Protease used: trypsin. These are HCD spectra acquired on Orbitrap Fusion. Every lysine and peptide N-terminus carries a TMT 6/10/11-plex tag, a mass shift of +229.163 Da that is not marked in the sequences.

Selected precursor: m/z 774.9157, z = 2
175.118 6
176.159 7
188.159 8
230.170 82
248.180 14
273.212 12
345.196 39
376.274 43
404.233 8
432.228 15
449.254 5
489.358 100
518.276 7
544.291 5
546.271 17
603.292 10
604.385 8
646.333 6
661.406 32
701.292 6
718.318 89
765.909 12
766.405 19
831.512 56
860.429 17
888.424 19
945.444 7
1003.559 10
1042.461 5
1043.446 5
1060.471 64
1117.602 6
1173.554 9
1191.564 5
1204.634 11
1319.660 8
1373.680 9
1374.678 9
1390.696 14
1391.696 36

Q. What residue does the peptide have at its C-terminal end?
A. Lysine, i.e. K.

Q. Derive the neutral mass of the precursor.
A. Take the m/z, subtract 1.00728, multiply what remains by 2, and you get 1547.817 Da.

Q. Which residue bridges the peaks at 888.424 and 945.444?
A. The difference is 57.020, which corresponds to glycine (G), residue mass 57.021.

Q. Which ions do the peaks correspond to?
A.
mz,ion
489.36,y2
718.32,b5
230.17,whole tag
1060.47,b9
831.51,y6
376.27,y1
345.20,b1
661.41,y4
888.42,b7
766.41,prec-17^2+
860.43,a7
546.27,b3
432.23,b2
765.91,prec-18^2+
1204.63,y10
1003.56,y8
603.29,b4
1173.55,b10
604.39,y3
404.23,a2
945.44,b8
518.28,a3
1117.60,y9
701.29,b5-17
1043.45,b9-17
1042.46,b9-18

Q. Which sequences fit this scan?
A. DSNGDGIGDLK
How sure: 99%

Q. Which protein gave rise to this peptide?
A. alpha-glucosidase (CG14935, A9UND4), residues 50 to 60 (not unique: other genes encoding it, 1).

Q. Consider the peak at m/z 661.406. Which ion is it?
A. m/z: 661.406 | Ion: y4 | Description: the last 4 residues (GDLK), charge 1+